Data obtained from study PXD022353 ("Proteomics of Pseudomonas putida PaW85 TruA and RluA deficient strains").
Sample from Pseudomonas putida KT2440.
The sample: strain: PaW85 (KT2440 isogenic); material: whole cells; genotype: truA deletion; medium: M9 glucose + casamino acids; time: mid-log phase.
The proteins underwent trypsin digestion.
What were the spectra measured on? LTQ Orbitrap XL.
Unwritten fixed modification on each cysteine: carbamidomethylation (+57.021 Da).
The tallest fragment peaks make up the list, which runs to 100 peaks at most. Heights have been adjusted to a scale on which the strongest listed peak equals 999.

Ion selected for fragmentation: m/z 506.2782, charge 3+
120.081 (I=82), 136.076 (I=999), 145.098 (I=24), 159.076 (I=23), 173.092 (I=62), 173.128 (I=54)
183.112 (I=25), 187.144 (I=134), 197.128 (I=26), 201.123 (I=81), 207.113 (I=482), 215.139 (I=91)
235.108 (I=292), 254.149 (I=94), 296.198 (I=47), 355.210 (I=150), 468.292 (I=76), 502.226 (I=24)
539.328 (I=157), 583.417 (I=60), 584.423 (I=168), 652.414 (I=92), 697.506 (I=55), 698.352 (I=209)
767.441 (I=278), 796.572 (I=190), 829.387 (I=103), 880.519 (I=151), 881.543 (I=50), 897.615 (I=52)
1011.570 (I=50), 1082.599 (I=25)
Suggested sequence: YAVTAMLDLALHAK, 99%
Modified residues: none | Calculated mass: 1515.8119 Da | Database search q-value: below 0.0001 | Source protein: DNA-binding transcriptional dual regulator 2Fe-2S cluster IscR (iscR, Q88PK9) | Protein positions: 9-22 | Order not fixed by the main ion series: Y1-A2, V3-T4, H12-K14
Explained peaks: 355.21 (y3) | 468.29 (y4) | 539.33 (y5) | 652.41 (y6) | 767.44 (y7) | 880.52 (y8) | 1011.57 (y9) | 1082.60 (y10) | 235.11 (b2) | 201.12 (y2-NH3) | 207.11 (a2) | 145.10 (int TA-CO) | 173.09 (int TA) | 136.08 (imm. Y)